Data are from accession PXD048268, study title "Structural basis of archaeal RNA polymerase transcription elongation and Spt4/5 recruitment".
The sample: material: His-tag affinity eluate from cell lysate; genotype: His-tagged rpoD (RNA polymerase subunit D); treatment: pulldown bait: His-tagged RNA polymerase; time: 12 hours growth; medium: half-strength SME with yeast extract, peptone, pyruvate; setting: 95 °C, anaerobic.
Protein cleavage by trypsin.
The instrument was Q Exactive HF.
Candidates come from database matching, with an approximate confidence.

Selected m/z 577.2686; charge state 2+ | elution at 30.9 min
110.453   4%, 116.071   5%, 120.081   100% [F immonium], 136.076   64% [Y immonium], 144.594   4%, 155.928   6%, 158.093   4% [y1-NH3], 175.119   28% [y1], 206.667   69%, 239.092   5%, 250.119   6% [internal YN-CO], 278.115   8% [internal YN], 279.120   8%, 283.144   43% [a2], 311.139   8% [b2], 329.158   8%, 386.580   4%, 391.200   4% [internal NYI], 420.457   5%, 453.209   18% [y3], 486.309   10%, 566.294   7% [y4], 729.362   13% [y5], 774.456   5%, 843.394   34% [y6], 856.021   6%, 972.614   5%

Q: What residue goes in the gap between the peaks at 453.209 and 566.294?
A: The interval measures 113.085 and matches leucine or isoleucine (L/I), residue mass 113.084.

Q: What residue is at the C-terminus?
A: R, that is, arginine.

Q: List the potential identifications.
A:
1) FYNYIYDR: 99%

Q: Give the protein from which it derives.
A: Ferritin homolog (PF0742, Q8U2T8), residues 57 to 64.

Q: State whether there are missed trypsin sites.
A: It has none.